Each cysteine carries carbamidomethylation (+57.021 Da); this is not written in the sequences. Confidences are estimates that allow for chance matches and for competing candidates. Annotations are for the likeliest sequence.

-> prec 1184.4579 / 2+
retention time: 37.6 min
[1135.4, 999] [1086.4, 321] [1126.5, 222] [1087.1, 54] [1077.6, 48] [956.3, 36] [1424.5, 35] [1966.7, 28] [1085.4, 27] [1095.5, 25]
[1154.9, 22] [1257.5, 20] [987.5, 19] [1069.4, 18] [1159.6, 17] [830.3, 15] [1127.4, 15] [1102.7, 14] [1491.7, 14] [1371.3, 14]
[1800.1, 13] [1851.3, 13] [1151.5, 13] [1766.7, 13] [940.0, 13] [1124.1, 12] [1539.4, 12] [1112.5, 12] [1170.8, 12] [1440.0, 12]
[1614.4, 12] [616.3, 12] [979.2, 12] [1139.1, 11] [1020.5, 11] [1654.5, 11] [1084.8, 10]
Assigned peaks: 956.3 is y9, 1085.4 is y10 +E, 1424.5 is y13 +S[Phospho]GD, 616.3 is y6-H3PO4, 1966.7 is b19-H3PO4, 1135.4 is prec-H3PO4^2+
First choice: MVIEEVENS[Phospho]GDEGGKGS[Phospho]ADER (confidence 99%)
Modified residues: phosphorylation on S9 and phosphorylation on S17
Molecular formula: C87H144N26O45P2S
Mass error: +1.6 ppm
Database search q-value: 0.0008
Protein: Sperm-associated antigen 1 (Spag1, Q80ZX8)
Organism: Mus musculus
Order not fixed by the main ion series: M1-N8, S9-D11, G13-R21

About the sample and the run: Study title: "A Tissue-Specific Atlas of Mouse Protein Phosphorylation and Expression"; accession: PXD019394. Source species: Mus musculus. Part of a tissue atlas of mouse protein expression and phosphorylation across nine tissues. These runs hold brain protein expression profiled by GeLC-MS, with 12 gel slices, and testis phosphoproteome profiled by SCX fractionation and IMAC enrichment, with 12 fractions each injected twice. The sample: run type: fraction series; material: testis; extract: phosphopeptides, SCX-IMAC enrichment; fraction: 5. Peptides were produced with trypsin as the protease. Setup: LTQ Orbitrap, CID. The fragment scans are low resolution (about ±0.5 m/z).